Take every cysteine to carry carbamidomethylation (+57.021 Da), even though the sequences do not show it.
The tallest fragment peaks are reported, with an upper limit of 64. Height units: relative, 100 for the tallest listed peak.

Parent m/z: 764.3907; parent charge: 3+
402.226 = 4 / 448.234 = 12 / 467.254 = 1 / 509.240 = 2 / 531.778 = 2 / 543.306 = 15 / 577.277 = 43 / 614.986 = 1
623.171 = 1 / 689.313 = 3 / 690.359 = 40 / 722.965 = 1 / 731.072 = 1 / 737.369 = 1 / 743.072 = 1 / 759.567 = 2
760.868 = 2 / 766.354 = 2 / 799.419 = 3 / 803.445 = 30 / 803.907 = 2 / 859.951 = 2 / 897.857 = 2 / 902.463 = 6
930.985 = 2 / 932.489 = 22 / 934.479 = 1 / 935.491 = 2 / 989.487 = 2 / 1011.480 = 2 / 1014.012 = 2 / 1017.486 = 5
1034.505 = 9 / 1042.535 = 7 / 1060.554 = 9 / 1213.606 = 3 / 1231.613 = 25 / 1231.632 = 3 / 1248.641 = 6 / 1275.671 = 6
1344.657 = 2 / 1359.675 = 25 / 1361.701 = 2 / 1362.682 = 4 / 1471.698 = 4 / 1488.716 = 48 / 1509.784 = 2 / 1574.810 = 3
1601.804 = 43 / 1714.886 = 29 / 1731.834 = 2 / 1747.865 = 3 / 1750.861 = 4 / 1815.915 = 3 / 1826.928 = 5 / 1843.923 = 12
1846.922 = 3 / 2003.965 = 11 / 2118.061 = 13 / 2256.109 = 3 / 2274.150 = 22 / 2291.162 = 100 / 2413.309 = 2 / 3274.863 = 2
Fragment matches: 448.234 is y3+ | 577.277 is y4+ | 690.359 is y5+ | 803.445 is y6+ | 402.226 is y6++ | 932.489 is y7+ | 1060.554 is y8+ | 1011.480 is y15++ | 543.306 is b4+ | 902.463 is b7+ | 1017.486 is b8+ | 509.240 is b8++ | 1231.613 is b9+ | 1359.675 is b10+ | 1488.716 is b11+ | 1601.804 is b12+ | 1714.886 is b13+ | 1843.923 is b14+ | 2003.965 is b15+ | 1042.535 is y8-H2O+ | 1731.834 is y13-NH3+ | 737.369 is b6-H2O+ | 1213.606 is b9-H2O+ | 1471.698 is b11-NH3+ | 989.487 is a8+ | 2291.162 is precursor+ | 689.313 is internal PDFDK[hydroxyisobutyryl]
Sequence: RLCLPDFDK[hydroxyisobutyryl]QELLECIR (90%)
Formula: C99H163N27O31S2 | Precursor error: +2.3 ppm | Intensity explained: 80% | Bond coverage: 11 of 16 | Measured neutral mass: 2290.150 Da | Residues whose order the peaks leave open: R1-L2, C3-L4, P5-F7, I16-R17

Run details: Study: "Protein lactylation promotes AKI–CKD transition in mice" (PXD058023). Sampled organism(s): Mus musculus. Sample details: material: kidney. Protease: trypsin. Measured on timsTOF Pro. Fragment peaks have been charge-reduced to 1+ wherever their charge could be determined.